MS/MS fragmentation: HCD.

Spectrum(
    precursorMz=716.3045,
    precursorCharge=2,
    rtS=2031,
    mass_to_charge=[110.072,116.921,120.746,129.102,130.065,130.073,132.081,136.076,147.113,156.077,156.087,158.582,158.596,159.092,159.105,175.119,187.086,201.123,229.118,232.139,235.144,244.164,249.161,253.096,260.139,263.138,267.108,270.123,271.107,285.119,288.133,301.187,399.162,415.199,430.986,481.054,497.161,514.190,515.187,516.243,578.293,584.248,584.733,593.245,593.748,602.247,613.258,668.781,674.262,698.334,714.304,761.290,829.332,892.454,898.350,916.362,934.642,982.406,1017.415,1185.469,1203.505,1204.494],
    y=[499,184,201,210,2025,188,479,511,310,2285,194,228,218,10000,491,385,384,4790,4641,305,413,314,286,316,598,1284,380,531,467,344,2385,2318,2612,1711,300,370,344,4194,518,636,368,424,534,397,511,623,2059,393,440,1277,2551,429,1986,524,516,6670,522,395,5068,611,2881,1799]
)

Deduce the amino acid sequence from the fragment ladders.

At charge 2+, a precursor m/z of 716.3045 gives a neutral mass of 1430.594 Da.

Starting from water plus a proton (19.018), the y series reads from the C-terminus:
y1 156.077: +137.059 = H
y2 285.119: +129.042 = E
y3 399.162: +114.043 = N
y4 514.190: +115.028 = D
y5 613.258: +99.068 = V
y6 714.304: +101.046 = T
y7 829.332: +115.028 = D
y8 916.362: +87.030 = S
y9 1017.415: +101.053 = T
The gap from the last y ion to the whole peptide (MH+) is 414.19, which corresponds to residues not identified by this step

b series, N-terminal end first, starting from the mass of a proton (1.007):
b2 229.118: +228.111 = perhaps D + L/I, or E + V, or M + P (order unknown)
b3 415.199: +186.081 = W
b4 516.243: +101.044 = T

The steps fix [228.111]WTSDTVDNEH, where a mass stands for residues that they leave open.

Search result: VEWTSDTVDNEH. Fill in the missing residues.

The gap of 228.111 is VE, calculated 228.111.
Calculated mass 1430.595 Da; observed 1430.594 Da.

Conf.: 0.99
Ion assignments:
y1 156.077
y2 285.119
y3 399.162
y4 514.190
y5 613.258
y6 714.304
y7 829.332
y8 916.362
y9 1017.415
y10++ 602.247
b2 229.118
b3 415.199
b4 516.243
y2-H2O 267.108
y4-NH3 497.161
y8-H2O 898.350
y10-H2O 1185.469
y10-H2O++ 593.245
a2 201.123
internal WT-CO 260.139
internal WT-H2O 270.123
internal WT 288.133
imm H 110.072
imm W 159.092
y10-H2O++ isotope 593.748